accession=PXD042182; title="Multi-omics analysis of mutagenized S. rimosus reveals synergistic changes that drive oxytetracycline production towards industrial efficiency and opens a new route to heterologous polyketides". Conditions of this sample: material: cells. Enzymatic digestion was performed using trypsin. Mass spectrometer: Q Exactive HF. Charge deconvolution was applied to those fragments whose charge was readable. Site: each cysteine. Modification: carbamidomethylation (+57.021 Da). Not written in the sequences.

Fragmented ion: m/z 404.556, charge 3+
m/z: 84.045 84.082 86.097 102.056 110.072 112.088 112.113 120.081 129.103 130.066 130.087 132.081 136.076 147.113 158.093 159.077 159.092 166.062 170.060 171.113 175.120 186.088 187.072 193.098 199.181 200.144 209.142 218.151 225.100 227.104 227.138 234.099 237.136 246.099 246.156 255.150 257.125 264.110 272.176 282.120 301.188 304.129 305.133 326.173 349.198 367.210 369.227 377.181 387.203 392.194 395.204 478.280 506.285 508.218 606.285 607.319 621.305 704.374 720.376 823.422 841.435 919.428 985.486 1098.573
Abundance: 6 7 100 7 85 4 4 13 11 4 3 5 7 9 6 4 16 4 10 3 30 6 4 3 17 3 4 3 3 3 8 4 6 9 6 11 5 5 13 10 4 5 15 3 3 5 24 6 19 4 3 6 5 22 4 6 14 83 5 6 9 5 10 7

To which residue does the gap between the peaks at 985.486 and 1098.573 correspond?
Here the gap is 113.087, a match for leucine or isoleucine (L/I) with its residue mass of 113.084.

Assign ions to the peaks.
175.120: y1, 478.280: y4, 607.319: y5, 704.374: y6, 841.435: y7, 985.486: y9, 1098.573: y10, 158.093: y1-NH3, 823.422: y7-H2O, 199.181: a2, 171.113: internal LG, 225.100: internal SH, 227.104: internal PE, 264.110: internal GSH-H2O, 282.120: internal GSH, 326.173: internal PEV, 395.204: internal LGSH, 84.045: Imm-E-H2O, 86.097: Imm-L/I, 102.056: Imm-E, 110.072: Imm-H, 112.088: Imm-R-NH3, 120.081: Imm-F

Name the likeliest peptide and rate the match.
* LLGSHPEVFGR | 0.99

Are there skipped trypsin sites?
No missed cleavages.

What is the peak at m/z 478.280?
Peak m/z 478.280 -> y4: the last 4 residues (VFGR), charge 1+.

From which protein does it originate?
Fluoroacetate dehalogenase (SRIMR7_11820, A0ABY3YZV1), residues 143 to 153.

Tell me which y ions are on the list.
y1, y4, y5, y6, y7, y9 and y10.